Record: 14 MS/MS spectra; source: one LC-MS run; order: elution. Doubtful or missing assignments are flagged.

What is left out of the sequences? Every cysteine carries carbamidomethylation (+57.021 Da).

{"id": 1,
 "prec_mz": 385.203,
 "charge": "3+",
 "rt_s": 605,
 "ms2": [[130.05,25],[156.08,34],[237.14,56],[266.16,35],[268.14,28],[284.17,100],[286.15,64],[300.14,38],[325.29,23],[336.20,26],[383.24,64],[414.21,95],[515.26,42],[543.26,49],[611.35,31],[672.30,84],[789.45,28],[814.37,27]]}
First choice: REQEEVVHK (99%)
Molecular formula: C48H80N16O17; Calculated monoisotopic mass: 1152.5887 Da; Source protein: Cytosolic-abundant heat soluble protein 1 (CAHS1, J7M799)
Assignments:
mz,ion
284.17,y2
383.24,y3
611.35,y5
286.15,b2
414.21,b3
543.26,b4
672.30,b5
266.16,y2-18
268.14,b2-18
515.26,a4
237.14,internal VH
336.20,internal VVH

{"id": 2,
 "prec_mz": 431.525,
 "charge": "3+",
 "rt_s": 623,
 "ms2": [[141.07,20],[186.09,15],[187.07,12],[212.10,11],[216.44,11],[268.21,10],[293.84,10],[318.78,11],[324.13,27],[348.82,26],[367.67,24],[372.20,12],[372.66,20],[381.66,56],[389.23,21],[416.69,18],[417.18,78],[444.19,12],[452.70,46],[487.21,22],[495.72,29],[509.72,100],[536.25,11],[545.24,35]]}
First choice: ADHAETHAANANA (99%)
Molecular formula: C51H77N19O21; Calculated monoisotopic mass: 1291.5541 Da; Source protein: Glycine zipper domain-containing protein (RvY_13337-1, A0A1D1VW31)
Assignments:
mz,ion
187.07,b2
324.13,b3
381.66,b7(2+)
417.18,b8(2+)
452.70,b9(2+)
509.72,b10(2+)
545.24,b11(2+)
186.09,y2-18
372.66,b7-18(2+)

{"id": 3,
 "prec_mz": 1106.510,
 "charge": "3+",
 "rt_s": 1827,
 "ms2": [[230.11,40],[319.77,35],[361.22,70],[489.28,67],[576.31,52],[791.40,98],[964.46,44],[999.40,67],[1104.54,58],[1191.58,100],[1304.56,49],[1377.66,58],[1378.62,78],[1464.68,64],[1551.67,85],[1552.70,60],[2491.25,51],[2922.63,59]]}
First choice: QTSPPQQQQEQQTQQSSGESGQQSQSQSVR picked at isotope +1 (85%)
Molecular formula: C129H210N46O57; Calculated monoisotopic mass: 3315.4948 Da; Source protein: glycogenin glucosyltransferase (RvY_10136-1, A0A1D1VGA2)
Assignments:
mz,ion
361.22,y3
489.28,y4
576.31,y5
791.40,y7
1104.54,y10
1191.58,y11
1377.66,y13
1464.68,y14
1551.67,y15
230.11,b2

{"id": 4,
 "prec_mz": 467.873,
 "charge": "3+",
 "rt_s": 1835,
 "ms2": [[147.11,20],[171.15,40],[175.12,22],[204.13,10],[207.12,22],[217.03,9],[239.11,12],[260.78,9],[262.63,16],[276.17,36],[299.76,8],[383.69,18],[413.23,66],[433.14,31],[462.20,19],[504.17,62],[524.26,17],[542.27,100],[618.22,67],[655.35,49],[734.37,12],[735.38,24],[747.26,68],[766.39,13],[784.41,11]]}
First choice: M[+15.9949]DSTANE[-18.0106]LEHTR (85%)
Molecular formula: C55H88N18O23S; Calculated monoisotopic mass: 1400.5990 Da; Source protein: Protein disulfide-isomerase (RvY_09797-1, A0A1D1VIF5)
Assignments:
mz,ion
175.12,y1
276.17,y2
413.23,y3
207.12,y3(2+)
542.27,y4
655.35,y5
766.39,y6
383.69,y6(2+)
747.26,b7
524.26,y4-18
262.63,y4-18(2+)
433.14,b4-18
504.17,b5-18
618.22,b6-18
462.20,p-17(3+)
239.11,internal HT

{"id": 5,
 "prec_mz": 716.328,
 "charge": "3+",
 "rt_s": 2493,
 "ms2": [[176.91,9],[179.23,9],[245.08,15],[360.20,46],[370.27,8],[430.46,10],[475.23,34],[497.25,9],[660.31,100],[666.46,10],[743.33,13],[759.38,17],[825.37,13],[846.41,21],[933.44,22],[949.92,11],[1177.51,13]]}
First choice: VNTQADNVQDESSVGQN[+0.9840]GAGR (90%)
Molecular formula: C83H135N29O38; Calculated monoisotopic mass: 2145.9523 Da; Source protein: Uncharacterized protein (RvY_08142-1, A0A1D1VCZ9)
Assignments:
mz,ion
360.20,y4
475.23,y5
660.31,y7
759.38,y8
846.41,y9
933.44,y10
1177.51,y12
743.33,b7
825.37,b8-17
245.08,internal DE

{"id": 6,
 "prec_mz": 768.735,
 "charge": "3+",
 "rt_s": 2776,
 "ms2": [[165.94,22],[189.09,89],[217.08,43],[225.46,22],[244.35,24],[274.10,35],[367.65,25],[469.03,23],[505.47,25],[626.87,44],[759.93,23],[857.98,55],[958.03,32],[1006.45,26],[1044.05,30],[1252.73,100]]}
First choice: SEGDTVLM[+15.9949]TTPEADKPIVQKK picked at isotope +1 (90%)
Molecular formula: C98H167N25O36S; Calculated monoisotopic mass: 2302.1726 Da; Source protein: Vitellogenin (RvY_01073-1, A0A1D1UL42)
Assignments:
mz,ion
1252.73,y11
626.87,y11(2+)
857.98,y15(2+)
958.03,y17(2+)
1044.05,y19(2+)
217.08,b2
274.10,b3
189.09,a2

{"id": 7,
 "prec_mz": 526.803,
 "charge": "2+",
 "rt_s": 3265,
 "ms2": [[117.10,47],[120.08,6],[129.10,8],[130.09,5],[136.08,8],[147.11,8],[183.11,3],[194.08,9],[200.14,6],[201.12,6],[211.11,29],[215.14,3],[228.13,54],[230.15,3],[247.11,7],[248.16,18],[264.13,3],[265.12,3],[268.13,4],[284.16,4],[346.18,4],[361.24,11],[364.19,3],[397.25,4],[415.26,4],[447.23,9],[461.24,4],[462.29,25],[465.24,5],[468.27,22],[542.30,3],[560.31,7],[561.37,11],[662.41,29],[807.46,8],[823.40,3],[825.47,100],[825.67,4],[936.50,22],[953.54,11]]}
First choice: VQYTVTLTK (99%)
Molecular formula: C48H81N11O15; Calculated monoisotopic mass: 1051.5914 Da; Source protein: SEA domain-containing protein (RvY_16129-2, A0A1D1VXD7)
Assignments:
mz,ion
147.11,y1
248.16,y2
361.24,y3
462.29,y4
561.37,y5
662.41,y6
825.47,y7
953.54,y8
228.13,b2
129.10,y1-18
130.09,y1-17
230.15,y2-18
807.46,y7-18
936.50,y8-17
468.27,y8-18(2+)
211.11,b2-17
200.14,a2
183.11,internal TV-18
201.12,internal TV
215.14,internal TL
247.11,internal YT-18
265.12,internal YT
346.18,internal YTV-18
364.19,internal YTV
415.26,internal TVTL
465.24,internal YTVT
136.08,imm. Y

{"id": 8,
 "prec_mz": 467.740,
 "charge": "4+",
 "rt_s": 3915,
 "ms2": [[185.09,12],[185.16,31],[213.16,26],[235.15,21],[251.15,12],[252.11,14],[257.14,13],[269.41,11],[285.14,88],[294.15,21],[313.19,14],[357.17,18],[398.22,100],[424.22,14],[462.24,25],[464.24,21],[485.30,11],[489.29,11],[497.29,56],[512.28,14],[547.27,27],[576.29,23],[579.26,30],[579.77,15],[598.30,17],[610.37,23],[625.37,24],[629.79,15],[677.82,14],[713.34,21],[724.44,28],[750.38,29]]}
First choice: FHIVLTN[+0.9840]DTLHNPAM[+15.9949]K (90%)
Molecular formula: C83H130N22O25S; Calculated monoisotopic mass: 1866.9298 Da; Source protein: Uncharacterized protein (RvY_09433, A0A1D1V995)
Assignments:
mz,ion
294.15,y2
462.24,y4
576.29,y5
713.34,y6
357.17,y6(2+)
464.24,y8(2+)
579.26,y10(2+)
629.79,y11(2+)
285.14,b2
398.22,b3
497.29,b4
610.37,b5
512.28,y5-64
547.27,y10-64(2+)
677.82,y12-17(2+)
257.14,a2
185.16,internal IV-28
213.16,internal IV
251.15,internal HI
252.11,internal HN

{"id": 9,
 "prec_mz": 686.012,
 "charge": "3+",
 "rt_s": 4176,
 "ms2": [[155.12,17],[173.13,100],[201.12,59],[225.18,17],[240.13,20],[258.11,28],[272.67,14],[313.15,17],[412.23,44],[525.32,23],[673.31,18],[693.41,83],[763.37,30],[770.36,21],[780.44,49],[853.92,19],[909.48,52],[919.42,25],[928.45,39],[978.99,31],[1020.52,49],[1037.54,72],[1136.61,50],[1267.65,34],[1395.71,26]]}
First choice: VTGSSVEQMVQESPALHQK picked at isotope +1 (98%)
Molecular formula: C86H143N25O31S; Calculated monoisotopic mass: 2054.0103 Da; Source protein: CAHS5 (RvY_00945-1, A0A1D1UPC3)
Assignments:
mz,ion
412.23,y3
525.32,y4
693.41,y6
780.44,y7
909.48,y8
1037.54,y9
1136.61,y10
1267.65,y11
1395.71,y12
201.12,b2
919.42,b9
1020.52,y9-17
240.13,b3-18
770.36,b8-18
173.13,a2

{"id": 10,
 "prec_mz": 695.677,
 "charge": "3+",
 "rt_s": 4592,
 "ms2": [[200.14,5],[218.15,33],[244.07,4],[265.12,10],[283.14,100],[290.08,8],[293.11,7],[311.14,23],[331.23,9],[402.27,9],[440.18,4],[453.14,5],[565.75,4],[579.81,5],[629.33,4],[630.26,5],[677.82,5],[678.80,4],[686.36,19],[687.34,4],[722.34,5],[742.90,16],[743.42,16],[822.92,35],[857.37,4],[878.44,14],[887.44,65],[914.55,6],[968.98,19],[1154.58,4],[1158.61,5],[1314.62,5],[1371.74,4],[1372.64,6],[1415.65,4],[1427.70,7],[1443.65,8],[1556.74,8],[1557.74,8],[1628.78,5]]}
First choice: FYECLNVEDRENLALAK picked at isotope +1 (99%)
Molecular formula: C91H142N24O30S; Calculated monoisotopic mass: 2083.0044 Da; Source protein: Uncharacterized protein (RvY_15624-1, A0A1D1VWR4)
Assignments:
mz,ion
218.15,y2
331.23,y3
402.27,y4
914.55,y8
1158.61,y10
579.81,y10(2+)
1371.74,y12
686.36,y12(2+)
742.90,y13(2+)
822.92,y14(2+)
887.44,y15(2+)
968.98,y16(2+)
311.14,b2
440.18,b3
200.14,y2-18
878.44,y15-18(2+)
283.14,a2
265.12,internal YE-28
290.08,internal EC
293.11,internal YE
453.14,internal YEC

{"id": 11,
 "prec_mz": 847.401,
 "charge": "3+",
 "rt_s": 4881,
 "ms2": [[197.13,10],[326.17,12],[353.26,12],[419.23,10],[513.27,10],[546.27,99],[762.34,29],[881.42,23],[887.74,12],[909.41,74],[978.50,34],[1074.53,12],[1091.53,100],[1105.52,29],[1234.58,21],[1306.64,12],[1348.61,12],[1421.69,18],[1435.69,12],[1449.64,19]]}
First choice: REEPSYFPVENTP[+15.9949]PAETYLER (35%)
Assignments:
mz,ion
881.42,y7
978.50,y8
1091.53,y9
546.27,y9(2+)
1306.64,y11
1435.69,y12
762.34,b6
909.41,b7
1105.52,b9
1234.58,b10
1348.61,b11
1449.64,b12
197.13,internal PV
326.17,internal PVE

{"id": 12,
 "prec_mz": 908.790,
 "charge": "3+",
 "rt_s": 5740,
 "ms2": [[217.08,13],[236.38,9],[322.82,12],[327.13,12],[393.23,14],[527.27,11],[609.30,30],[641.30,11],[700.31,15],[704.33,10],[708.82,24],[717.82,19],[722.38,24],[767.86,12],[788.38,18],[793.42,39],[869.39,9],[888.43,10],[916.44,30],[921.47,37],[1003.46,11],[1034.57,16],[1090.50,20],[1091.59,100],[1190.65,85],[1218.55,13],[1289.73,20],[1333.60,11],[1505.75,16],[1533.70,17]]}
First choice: RNQQGGFQSSQDTVVGLQAISEFAR picked at isotope +1 (99%)
Molecular formula: C115H183N37O40; Calculated monoisotopic mass: 2722.3423 Da; Source protein: TEP1-F (RvY_13322, A0A1D1VMF5)
Assignments:
mz,ion
393.23,y3
609.30,y5
722.38,y6
793.42,y7
921.47,y8
1034.57,y9
1091.59,y10
1190.65,y11
1289.73,y12
527.27,b4
641.30,b6
788.38,b7
916.44,b8
1003.46,b9
1090.50,b10
1218.55,b11
1333.60,b12
717.82,b13(2+)
1533.70,b14
708.82,b13-18(2+)
217.08,internal DT

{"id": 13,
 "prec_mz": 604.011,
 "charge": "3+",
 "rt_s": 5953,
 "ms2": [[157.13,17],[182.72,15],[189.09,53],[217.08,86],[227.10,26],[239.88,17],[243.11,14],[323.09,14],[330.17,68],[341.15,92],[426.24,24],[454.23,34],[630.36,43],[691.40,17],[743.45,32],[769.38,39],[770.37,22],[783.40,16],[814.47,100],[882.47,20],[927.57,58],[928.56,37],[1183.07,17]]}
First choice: SEIVPENILALNQQIK picked at isotope +1 (90%)
Molecular formula: C80H137N21O26; Calculated monoisotopic mass: 1808.0044 Da; Source protein: NADPH-dependent FMN reductase-like domain-containing protein (RvY_00453-1, A0A1D1UDA6)
Assignments:
mz,ion
630.36,y5
743.45,y6
814.47,y7
927.57,y8
217.08,b2
330.17,b3
769.38,b7
882.47,b8
189.09,a2
227.10,internal PE
243.11,internal NQ
341.15,internal PEN
454.23,internal PENI

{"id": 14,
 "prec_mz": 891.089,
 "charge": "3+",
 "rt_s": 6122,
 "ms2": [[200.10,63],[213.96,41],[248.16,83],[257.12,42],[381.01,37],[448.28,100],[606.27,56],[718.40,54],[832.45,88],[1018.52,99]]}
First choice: AQGYWVGSLDFANNEDANGNVSITK picked at isotope +1 (90%)
Molecular formula: C116H172N32O41; Calculated monoisotopic mass: 2669.2358 Da; Source protein: Dihydropteridine reductase (RvY_05708-1, A0A1D1UVY8)
Assignments:
mz,ion
248.16,y2
448.28,y4
832.45,y8
1018.52,y10
200.10,b2
257.12,b3
606.27,b5

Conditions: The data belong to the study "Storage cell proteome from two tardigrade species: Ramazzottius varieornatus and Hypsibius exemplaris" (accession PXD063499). The study's record names Ramazzottius varieornatus and Hypsibius exemplaris. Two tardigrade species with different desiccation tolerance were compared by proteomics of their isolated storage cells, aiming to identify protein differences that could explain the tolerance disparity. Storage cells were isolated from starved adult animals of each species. Experimental condition: material: storage cells; treatment: starved 48 h. Proteins were digested with trypsin. Acquisition: HCD on Orbitrap Exploris 480.